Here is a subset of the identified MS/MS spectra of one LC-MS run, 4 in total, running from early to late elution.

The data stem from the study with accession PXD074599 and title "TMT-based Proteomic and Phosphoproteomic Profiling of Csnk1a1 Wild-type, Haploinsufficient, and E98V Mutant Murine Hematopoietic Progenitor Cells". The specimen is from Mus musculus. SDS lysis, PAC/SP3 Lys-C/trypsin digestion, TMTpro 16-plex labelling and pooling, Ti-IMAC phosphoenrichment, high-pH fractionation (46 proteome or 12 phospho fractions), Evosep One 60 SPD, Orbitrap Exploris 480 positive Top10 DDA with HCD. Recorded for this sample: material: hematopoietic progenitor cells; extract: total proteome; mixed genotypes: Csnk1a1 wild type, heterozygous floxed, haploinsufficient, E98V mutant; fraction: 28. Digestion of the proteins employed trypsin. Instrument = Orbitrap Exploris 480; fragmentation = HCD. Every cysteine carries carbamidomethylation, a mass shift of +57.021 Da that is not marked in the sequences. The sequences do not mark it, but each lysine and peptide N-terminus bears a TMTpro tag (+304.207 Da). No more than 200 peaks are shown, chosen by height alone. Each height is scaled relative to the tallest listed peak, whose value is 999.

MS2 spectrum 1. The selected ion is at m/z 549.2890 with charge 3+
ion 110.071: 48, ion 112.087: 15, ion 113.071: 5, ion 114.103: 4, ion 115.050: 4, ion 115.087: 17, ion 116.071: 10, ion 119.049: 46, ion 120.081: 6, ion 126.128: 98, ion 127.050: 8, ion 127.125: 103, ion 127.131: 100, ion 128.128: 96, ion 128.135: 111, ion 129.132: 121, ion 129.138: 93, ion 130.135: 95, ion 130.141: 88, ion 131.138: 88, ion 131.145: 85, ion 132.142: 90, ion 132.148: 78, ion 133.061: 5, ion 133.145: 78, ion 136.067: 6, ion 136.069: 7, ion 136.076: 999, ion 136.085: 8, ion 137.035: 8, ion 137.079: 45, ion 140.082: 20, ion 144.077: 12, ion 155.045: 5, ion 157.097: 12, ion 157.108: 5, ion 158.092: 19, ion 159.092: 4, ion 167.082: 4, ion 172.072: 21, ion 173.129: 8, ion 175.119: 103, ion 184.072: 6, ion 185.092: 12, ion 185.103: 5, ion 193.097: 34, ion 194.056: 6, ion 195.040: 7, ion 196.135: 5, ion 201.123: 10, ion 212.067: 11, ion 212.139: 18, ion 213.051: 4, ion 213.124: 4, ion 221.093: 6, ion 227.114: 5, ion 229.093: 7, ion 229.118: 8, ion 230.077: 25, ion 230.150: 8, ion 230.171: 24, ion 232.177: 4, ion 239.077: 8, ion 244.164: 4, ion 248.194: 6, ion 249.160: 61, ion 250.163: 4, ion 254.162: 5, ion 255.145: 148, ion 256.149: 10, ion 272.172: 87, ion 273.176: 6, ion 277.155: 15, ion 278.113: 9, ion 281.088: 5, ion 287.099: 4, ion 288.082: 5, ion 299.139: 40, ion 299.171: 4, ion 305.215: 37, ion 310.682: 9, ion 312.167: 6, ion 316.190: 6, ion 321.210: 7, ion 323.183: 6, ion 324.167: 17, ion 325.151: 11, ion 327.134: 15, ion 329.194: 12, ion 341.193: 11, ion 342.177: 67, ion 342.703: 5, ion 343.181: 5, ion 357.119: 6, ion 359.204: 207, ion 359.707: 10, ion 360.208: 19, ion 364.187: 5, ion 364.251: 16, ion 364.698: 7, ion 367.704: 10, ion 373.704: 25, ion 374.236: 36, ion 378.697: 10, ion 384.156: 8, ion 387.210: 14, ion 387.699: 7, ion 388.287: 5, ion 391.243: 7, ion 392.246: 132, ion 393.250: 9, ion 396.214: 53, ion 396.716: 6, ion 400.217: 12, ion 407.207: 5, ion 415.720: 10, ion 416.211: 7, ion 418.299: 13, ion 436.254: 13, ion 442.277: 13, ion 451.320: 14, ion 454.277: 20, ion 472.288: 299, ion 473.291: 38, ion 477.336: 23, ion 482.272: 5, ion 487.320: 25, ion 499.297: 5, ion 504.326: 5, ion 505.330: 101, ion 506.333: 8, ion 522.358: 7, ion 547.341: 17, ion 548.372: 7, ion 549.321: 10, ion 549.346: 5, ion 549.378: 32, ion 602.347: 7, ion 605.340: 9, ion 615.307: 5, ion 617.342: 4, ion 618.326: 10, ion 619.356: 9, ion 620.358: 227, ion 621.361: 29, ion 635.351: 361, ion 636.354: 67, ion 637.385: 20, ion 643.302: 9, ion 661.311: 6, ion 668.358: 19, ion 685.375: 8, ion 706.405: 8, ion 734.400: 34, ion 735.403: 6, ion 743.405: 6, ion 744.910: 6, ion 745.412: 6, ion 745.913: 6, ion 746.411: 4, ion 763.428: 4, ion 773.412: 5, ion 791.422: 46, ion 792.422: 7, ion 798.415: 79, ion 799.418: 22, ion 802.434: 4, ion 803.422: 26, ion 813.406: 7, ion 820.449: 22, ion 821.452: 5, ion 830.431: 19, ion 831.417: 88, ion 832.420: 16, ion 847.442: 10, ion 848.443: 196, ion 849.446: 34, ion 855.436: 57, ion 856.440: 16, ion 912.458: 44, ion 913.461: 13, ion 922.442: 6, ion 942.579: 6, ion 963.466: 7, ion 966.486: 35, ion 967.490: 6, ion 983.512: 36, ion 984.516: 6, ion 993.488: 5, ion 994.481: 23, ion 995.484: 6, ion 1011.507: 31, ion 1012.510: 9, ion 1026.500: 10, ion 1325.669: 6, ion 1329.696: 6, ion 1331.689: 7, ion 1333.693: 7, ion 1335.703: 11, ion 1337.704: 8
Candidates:
  SLDNGGYYISPR (firm, 99%)
Fragment matches: [(175.119, "y1"), (272.172, "y2"), (359.204, "y3"), (472.288, "y4"), (635.351, "y5"), (798.415, "y6"), (855.436, "y7"), (912.458, "y8"), (1026.500, "y9"), (392.246, "b1"), (505.330, "b2"), (620.358, "b3"), (734.400, "b4"), (791.422, "b5"), (848.443, "b6"), (1011.507, "b7"), (157.108, "y1-H2O"), (158.092, "y1-NH3"), (254.162, "y2-H2O"), (255.145, "y2-NH3"), (341.193, "y3-H2O"), (342.177, "y3-NH3"), (454.277, "y4-H2O"), (617.342, "y5-H2O"), (618.326, "y5-NH3"), (487.320, "b2-H2O"), (602.347, "b3-H2O"), (773.412, "b5-H2O"), (830.431, "b6-H2O"), (831.417, "b6-NH3"), (993.488, "b7-H2O"), (994.481, "b7-NH3"), (364.251, "a1"), (477.336, "a2"), (706.405, "a4"), (763.428, "a5"), (820.449, "a6"), (983.512, "a7"), (115.050, "int(GG)"), (144.077, "int(NG-CO)"), (157.097, "int(SP-CO)"), (167.082, "int(SP-H2O)"), (172.072, "int(NG)"), (173.129, "int(IS-CO)"), (185.092, "int(SP)"), (193.097, "int(GY-CO)"), (201.123, "int(IS)"), (221.093, "int(GY)"), (229.093, "int(NGG)"), (229.118, "int(LD)"), (230.077, "int(DN)"), (249.160, "int(YI-CO)"), (277.155, "int(YI)"), (278.113, "int(GGY)"), (287.099, "int(DNG)"), (299.139, "int(YY-CO)"), (327.134, "int(YY)"), (364.187, "int(YIS)"), (384.156, "int(GYY)"), (112.087, "immonium R-NH3"), (136.076, "immonium Y"), (305.215, "cleaved tag"), (126.128, "tag reporter"), (127.125, "tag reporter"), (127.131, "tag reporter"), (128.128, "tag reporter"), (128.135, "tag reporter"), (129.132, "tag reporter"), (129.138, "tag reporter"), (130.135, "tag reporter"), (130.141, "tag reporter"), (131.138, "tag reporter"), (131.145, "tag reporter"), (132.142, "tag reporter"), (132.148, "tag reporter"), (133.145, "tag reporter"), (137.079, "immonium Y isotope"), (250.163, "int(YI-CO) isotope"), (256.149, "y2-NH3 isotope"), (273.176, "y2 isotope"), (343.181, "y3-NH3 isotope"), (360.208, "y3 isotope"), (393.250, "b1 isotope"), (473.291, "y4 isotope"), (506.333, "b2 isotope"), (621.361, "b3 isotope"), (636.354, "y5 isotope"), (735.403, "b4 isotope"), (792.422, "b5 isotope"), (799.418, "y6 isotope"), (821.452, "a6 isotope"), (832.420, "b6-NH3 isotope"), (849.446, "b6 isotope"), (856.440, "y7 isotope"), (913.461, "y8 isotope"), (984.516, "a7 isotope"), (995.484, "b7-NH3 isotope"), (1012.510, "b7 isotope")]

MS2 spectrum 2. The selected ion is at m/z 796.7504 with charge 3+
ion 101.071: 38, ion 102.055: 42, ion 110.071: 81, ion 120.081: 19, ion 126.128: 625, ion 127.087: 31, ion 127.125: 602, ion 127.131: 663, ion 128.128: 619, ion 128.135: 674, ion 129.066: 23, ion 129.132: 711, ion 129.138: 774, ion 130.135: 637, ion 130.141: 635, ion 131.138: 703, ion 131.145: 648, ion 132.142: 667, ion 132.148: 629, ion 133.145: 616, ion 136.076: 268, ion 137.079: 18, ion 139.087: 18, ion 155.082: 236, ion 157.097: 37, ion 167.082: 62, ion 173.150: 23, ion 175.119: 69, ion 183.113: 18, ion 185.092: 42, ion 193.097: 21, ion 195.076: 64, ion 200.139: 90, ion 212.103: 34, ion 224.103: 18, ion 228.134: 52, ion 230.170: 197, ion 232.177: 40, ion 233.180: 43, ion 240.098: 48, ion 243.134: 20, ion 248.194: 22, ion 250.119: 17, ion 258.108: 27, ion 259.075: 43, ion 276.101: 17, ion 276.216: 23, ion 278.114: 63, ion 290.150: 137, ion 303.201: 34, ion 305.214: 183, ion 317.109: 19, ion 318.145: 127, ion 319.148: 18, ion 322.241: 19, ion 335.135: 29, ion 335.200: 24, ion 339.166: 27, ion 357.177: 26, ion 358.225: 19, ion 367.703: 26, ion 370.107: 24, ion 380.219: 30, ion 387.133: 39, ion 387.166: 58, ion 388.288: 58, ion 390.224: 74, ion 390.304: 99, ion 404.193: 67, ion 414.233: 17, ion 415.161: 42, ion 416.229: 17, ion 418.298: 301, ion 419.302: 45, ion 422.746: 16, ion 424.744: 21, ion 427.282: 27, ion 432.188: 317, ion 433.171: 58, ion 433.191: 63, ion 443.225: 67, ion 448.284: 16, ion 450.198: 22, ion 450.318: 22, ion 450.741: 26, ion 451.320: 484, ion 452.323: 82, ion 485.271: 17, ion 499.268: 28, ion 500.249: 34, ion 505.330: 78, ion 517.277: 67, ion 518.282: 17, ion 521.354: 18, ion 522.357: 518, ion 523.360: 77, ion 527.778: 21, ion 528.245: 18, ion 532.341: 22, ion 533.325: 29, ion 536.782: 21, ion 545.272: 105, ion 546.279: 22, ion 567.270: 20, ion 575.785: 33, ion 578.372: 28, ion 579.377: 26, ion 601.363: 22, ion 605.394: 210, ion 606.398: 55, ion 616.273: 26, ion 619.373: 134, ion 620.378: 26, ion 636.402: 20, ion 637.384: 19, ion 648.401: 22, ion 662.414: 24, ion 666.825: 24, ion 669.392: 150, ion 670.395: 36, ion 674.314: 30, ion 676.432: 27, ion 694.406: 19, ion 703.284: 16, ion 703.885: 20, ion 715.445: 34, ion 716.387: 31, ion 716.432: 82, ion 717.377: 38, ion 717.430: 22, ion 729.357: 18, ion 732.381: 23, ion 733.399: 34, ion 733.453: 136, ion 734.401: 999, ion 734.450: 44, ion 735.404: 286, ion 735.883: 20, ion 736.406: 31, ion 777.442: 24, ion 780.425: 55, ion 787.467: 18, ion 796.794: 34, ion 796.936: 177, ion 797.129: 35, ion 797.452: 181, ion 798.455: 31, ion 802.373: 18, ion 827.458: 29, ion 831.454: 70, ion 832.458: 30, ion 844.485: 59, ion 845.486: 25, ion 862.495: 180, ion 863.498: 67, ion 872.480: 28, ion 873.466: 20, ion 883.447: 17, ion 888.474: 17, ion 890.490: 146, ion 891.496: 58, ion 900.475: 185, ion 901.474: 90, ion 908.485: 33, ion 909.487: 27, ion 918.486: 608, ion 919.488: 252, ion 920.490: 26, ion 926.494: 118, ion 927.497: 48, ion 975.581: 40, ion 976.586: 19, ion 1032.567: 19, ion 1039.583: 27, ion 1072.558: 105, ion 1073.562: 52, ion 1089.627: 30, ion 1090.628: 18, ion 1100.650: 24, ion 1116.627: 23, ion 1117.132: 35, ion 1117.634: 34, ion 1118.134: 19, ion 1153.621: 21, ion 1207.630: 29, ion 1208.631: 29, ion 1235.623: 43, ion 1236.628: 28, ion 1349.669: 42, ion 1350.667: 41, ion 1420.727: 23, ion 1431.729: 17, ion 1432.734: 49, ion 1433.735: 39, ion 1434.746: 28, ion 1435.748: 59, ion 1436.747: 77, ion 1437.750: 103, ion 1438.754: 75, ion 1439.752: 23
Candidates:
  ISNDPSPGYNIEQM[+15.9949]AK (firm, 99%)
Fragment matches: [(451.320, "y1"), (522.357, "y2"), (669.392, "y3"), (335.200, "y3++"), (926.494, "y5"), (1039.583, "y6"), (1153.621, "y7"), (735.883, "y10++"), (418.298, "b1"), (505.330, "b2"), (619.373, "b3"), (734.401, "b4"), (831.454, "b5"), (918.486, "b6"), (1072.558, "b8"), (1235.623, "b9"), (1349.669, "b10"), (605.394, "y3-CH4SO"), (303.201, "y3-CH4SO++"), (733.453, "y4-CH4SO"), (780.425, "y4-NH3"), (862.495, "y5-CH4SO"), (908.485, "y5-H2O"), (975.581, "y6-CH4SO"), (1089.627, "y7-CH4SO"), (703.885, "y10-CH4SO++"), (601.363, "b3-H2O"), (716.387, "b4-H2O"), (717.377, "b4-NH3"), (900.475, "b6-H2O"), (390.304, "a1"), (890.490, "a6"), (1207.630, "a9"), (127.087, "int(PG-CO)"), (155.082, "int(PG)"), (157.097, "int(PS-CO)"), (167.082, "int(PS-H2O)"), (185.092, "int(PS)"), (200.139, "int(NI-CO)"), (228.134, "int(NI)"), (240.098, "int(EQ-H2O)"), (243.134, "int(IE)"), (250.119, "int(YN-CO)"), (258.108, "int(EQ)"), (276.101, "int(QM[+15.9949])"), (278.114, "int(YN)"), (317.109, "int(SND)"), (318.145, "int(PGY)"), (335.135, "int(GYN)"), (339.166, "int(PSPG)"), (357.177, "int(NIE)"), (432.188, "int(PGYN)"), (545.272, "int(PGYNI)"), (616.273, "int(PSPGYN)"), (674.314, "int(PGYNIE)"), (101.071, "immonium Q"), (102.055, "immonium E"), (136.076, "immonium Y"), (305.214, "cleaved tag"), (126.128, "tag reporter"), (127.125, "tag reporter"), (127.131, "tag reporter"), (128.128, "tag reporter"), (128.135, "tag reporter"), (129.132, "tag reporter"), (129.138, "tag reporter"), (130.135, "tag reporter"), (130.141, "tag reporter"), (131.138, "tag reporter"), (131.145, "tag reporter"), (132.142, "tag reporter"), (132.148, "tag reporter"), (133.145, "tag reporter"), (137.079, "immonium Y isotope"), (319.148, "int(PGY) isotope"), (419.302, "b1 isotope"), (433.191, "int(PGYN) isotope"), (452.323, "y1 isotope"), (523.360, "y2 isotope"), (546.279, "int(PGYNI) isotope"), (606.398, "y3-CH4SO isotope"), (620.378, "b3 isotope"), (670.395, "y3 isotope"), (735.404, "b4 isotope"), (736.406, "b4 2nd isotope"), (832.458, "b5 isotope"), (863.498, "y5-CH4SO isotope"), (891.496, "a6 isotope"), (901.474, "b6-H2O isotope"), (909.487, "y5-H2O isotope"), (919.488, "b6 isotope"), (920.490, "b6 2nd isotope"), (927.497, "y5 isotope"), (976.586, "y6-CH4SO isotope"), (1073.562, "b8 isotope"), (1090.628, "y7-CH4SO isotope"), (1208.631, "a9 isotope"), (1236.628, "b9 isotope"), (1350.667, "b10 isotope")]

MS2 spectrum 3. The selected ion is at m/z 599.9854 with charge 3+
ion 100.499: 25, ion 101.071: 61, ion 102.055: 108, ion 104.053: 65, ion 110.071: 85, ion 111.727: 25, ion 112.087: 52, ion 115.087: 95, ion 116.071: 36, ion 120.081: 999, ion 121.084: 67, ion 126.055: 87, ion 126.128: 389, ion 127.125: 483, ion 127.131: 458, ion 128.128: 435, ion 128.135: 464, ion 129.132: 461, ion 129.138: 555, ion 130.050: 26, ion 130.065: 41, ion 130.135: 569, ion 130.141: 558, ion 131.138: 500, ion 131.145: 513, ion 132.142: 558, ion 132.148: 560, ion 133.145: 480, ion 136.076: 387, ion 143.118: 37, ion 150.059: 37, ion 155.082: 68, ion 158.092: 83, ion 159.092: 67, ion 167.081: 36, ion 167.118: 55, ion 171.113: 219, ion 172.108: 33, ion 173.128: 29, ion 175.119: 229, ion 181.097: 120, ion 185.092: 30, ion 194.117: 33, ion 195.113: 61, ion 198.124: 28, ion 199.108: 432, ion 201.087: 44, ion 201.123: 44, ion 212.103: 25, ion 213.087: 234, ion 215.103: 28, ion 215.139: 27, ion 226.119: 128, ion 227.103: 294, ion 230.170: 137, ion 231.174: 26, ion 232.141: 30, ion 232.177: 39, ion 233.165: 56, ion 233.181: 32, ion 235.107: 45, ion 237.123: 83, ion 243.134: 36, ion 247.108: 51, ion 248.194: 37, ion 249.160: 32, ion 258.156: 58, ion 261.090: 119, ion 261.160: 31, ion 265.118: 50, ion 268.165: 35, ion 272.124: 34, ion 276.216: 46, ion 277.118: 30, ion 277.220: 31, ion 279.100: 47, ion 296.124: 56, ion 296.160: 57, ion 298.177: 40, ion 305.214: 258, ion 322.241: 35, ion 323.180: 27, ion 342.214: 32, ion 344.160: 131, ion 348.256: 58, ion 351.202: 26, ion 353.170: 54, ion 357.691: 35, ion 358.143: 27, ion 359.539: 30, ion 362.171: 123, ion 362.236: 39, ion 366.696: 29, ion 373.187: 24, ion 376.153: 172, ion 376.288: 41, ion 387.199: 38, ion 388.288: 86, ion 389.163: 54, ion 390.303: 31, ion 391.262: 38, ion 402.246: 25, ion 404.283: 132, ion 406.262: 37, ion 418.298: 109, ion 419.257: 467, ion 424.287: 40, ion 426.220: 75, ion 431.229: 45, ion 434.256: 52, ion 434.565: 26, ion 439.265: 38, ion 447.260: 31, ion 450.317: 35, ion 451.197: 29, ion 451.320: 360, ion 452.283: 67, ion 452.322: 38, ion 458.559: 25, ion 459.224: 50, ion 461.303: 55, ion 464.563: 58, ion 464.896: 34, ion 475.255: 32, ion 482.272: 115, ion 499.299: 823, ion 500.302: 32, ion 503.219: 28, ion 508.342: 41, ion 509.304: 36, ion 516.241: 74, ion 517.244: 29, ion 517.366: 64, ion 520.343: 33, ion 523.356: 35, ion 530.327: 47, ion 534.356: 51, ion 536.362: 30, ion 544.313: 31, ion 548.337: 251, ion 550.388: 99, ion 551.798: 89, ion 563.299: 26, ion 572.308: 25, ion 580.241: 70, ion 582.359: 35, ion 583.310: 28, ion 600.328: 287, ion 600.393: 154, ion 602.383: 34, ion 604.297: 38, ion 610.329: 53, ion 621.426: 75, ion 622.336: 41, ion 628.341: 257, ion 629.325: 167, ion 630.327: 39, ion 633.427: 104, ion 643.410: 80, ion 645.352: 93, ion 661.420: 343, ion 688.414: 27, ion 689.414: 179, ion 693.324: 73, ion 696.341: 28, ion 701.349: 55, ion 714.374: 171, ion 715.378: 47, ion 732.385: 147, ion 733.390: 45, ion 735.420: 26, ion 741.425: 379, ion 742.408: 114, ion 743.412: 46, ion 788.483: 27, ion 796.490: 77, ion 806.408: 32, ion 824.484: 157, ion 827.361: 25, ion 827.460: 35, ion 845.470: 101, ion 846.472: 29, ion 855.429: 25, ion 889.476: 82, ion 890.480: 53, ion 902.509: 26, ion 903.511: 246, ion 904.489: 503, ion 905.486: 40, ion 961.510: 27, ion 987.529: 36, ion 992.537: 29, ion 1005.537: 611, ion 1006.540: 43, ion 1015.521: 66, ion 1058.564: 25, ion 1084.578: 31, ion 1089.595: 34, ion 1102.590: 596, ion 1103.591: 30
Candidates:
  NPESLFLLEEM[+15.9949]R (firm, 98%)
Fragment matches: [(175.119, "y1"), (451.197, "y3"), (580.241, "y4"), (693.324, "y5"), (806.408, "y6"), (419.257, "b1"), (645.352, "b3"), (732.385, "b4"), (845.470, "b5"), (992.537, "b6"), (158.092, "y1-NH3"), (258.156, "y2-CH4SO"), (387.199, "y3-CH4SO"), (516.241, "y4-CH4SO"), (629.325, "y5-CH4SO"), (742.408, "y6-CH4SO"), (889.476, "y7-CH4SO"), (1089.595, "y9-CH4SO"), (714.374, "b4-H2O"), (827.460, "b5-H2O"), (391.262, "a1"), (102.055, "immonium E"), (104.053, "immonium M"), (112.087, "immonium R-NH3"), (120.081, "immonium F"), (305.214, "cleaved tag"), (126.128, "tag reporter"), (127.125, "tag reporter"), (127.131, "tag reporter"), (128.128, "tag reporter"), (128.135, "tag reporter"), (129.132, "tag reporter"), (129.138, "tag reporter"), (130.135, "tag reporter"), (130.141, "tag reporter"), (131.138, "tag reporter"), (131.145, "tag reporter"), (132.142, "tag reporter"), (132.148, "tag reporter"), (133.145, "tag reporter"), (121.084, "immonium F isotope"), (517.244, "y4-CH4SO isotope"), (630.327, "y5-CH4SO isotope"), (715.378, "b4-H2O isotope"), (733.390, "b4 isotope"), (743.412, "y6-CH4SO isotope"), (846.472, "b5 isotope"), (890.480, "y7-CH4SO isotope")]

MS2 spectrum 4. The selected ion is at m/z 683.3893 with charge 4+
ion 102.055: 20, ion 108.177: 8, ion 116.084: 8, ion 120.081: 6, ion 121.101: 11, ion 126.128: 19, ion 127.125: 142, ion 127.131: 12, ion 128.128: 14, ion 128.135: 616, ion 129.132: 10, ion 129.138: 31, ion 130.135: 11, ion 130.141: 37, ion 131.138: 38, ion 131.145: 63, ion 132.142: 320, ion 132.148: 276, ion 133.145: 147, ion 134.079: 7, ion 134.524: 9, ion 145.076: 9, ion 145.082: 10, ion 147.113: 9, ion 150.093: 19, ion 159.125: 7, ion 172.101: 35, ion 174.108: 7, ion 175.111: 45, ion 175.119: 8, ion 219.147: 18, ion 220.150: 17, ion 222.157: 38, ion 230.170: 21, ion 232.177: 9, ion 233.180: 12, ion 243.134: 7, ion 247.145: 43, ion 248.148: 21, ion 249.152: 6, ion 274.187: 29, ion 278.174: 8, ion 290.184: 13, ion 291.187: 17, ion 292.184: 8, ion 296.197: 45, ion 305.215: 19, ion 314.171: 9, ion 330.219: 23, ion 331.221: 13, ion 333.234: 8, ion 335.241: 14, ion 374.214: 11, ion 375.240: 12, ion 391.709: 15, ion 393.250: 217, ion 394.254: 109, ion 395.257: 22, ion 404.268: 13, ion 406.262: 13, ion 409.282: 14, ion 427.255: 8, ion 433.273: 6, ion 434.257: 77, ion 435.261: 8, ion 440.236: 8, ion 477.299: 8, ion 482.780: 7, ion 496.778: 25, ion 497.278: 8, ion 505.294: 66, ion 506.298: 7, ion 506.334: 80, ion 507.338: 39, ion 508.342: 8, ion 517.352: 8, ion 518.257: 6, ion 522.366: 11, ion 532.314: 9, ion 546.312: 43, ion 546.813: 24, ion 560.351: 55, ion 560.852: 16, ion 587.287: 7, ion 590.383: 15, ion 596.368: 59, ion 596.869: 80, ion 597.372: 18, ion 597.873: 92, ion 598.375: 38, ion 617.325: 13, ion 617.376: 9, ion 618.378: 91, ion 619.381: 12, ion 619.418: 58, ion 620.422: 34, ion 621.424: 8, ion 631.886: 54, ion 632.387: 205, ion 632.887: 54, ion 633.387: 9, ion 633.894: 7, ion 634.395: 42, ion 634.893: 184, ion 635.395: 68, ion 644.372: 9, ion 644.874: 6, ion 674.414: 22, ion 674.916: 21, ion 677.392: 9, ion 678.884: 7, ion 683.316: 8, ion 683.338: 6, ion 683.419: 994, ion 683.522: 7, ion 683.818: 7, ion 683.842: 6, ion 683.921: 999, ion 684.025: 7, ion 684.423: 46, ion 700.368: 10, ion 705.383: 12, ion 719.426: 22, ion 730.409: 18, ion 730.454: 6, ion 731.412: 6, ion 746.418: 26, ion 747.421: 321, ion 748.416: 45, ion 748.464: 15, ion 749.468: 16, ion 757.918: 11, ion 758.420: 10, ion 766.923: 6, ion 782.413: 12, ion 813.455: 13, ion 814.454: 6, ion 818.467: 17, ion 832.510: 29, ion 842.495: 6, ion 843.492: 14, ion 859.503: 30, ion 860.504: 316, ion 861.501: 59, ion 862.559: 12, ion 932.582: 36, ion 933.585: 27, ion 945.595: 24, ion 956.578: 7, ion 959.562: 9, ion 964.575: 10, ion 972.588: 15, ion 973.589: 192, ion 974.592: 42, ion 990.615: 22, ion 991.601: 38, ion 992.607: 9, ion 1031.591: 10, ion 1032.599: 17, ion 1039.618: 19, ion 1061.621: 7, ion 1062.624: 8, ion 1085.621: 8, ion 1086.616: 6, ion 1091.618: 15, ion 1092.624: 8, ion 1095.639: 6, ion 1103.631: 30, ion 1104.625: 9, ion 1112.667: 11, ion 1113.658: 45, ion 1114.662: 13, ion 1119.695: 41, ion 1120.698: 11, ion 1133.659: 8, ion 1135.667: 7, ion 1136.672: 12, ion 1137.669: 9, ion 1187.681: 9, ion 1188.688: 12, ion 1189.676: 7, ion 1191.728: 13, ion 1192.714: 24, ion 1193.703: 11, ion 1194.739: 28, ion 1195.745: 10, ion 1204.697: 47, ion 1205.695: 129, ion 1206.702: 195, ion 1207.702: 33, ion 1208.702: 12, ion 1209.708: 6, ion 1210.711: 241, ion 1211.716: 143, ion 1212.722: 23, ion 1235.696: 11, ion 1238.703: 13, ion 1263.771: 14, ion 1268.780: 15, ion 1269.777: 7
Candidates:
  QPHDPLVPVSASIELILVEDVR (good, 90%)
Fragment matches: [(175.119, "y1"), (274.187, "y2"), (518.257, "y4"), (617.325, "y5"), (730.409, "y6"), (843.492, "y7"), (956.578, "y8"), (1085.621, "y9"), (678.884, "y12++"), (433.273, "b1"), (782.413, "b4"), (391.709, "b4++"), (440.236, "b5++"), (496.778, "b6++"), (1091.618, "b7"), (546.312, "b7++"), (644.372, "b9++"), (766.923, "b12++"), (757.918, "b12-H2O++"), (102.055, "immonium E"), (305.215, "cleaved tag"), (126.128, "tag reporter"), (127.125, "tag reporter"), (127.131, "tag reporter"), (128.128, "tag reporter"), (128.135, "tag reporter"), (129.132, "tag reporter"), (129.138, "tag reporter"), (130.135, "tag reporter"), (130.141, "tag reporter"), (131.138, "tag reporter"), (131.145, "tag reporter"), (132.142, "tag reporter"), (132.148, "tag reporter"), (133.145, "tag reporter"), (497.278, "b6++ isotope"), (546.813, "b7++ isotope"), (644.874, "b9++ isotope"), (731.412, "y6 isotope"), (758.420, "b12-H2O++ isotope"), (1086.616, "y9 isotope"), (1092.624, "b7 isotope")]